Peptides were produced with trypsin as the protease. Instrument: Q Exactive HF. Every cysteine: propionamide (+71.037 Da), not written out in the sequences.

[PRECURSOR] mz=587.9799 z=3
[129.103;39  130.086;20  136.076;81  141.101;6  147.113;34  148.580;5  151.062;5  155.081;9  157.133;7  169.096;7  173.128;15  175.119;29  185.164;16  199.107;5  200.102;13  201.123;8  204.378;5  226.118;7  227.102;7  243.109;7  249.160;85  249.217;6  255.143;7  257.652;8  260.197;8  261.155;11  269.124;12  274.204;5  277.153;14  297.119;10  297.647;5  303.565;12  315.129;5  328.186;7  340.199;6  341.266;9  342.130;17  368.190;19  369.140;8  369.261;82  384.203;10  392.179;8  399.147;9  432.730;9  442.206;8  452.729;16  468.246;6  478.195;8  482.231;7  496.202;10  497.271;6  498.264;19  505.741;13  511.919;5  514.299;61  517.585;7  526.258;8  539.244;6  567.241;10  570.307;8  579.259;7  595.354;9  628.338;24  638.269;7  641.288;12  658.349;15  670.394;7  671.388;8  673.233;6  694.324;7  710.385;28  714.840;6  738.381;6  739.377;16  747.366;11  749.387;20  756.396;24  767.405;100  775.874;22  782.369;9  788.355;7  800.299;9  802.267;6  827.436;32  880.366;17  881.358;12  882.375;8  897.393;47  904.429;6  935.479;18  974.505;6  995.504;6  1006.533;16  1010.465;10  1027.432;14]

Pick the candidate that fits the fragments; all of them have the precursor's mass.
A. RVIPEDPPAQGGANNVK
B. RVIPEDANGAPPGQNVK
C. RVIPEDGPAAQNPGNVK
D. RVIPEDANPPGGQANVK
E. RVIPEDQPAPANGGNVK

Option C. Matched b and y ions stand at 4 for A, 4 for B, 16 for C, 4 for D and 9 for E.

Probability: 99%
Peaks accounted for: 767.405: b7, 369.261: b3, 514.299: y5, 129.103: y1-H2O, 147.113: y1, 827.436: y8, 710.385: b6, 628.338: y6, 756.396: y7, 130.086: y1-NH3, 749.387: b7-H2O, 498.264: y10 2+, 368.190: int. PAAQ, 935.479: b9, 342.130: int. PED, 1006.533: b10, 739.377: y7-NH3, 269.124: int. NPG, 567.241: int. PEDGPA, 496.202: int. PEDGP, 384.203: b7 2+, 595.354: b5, 341.266: a3, 432.730: b8 2+, 399.147: int. PEDG, 257.652: y5 2+, 482.231: int. PAAQN, 226.118: int. GPA, 497.271: y5-NH3, 468.246: b9 2+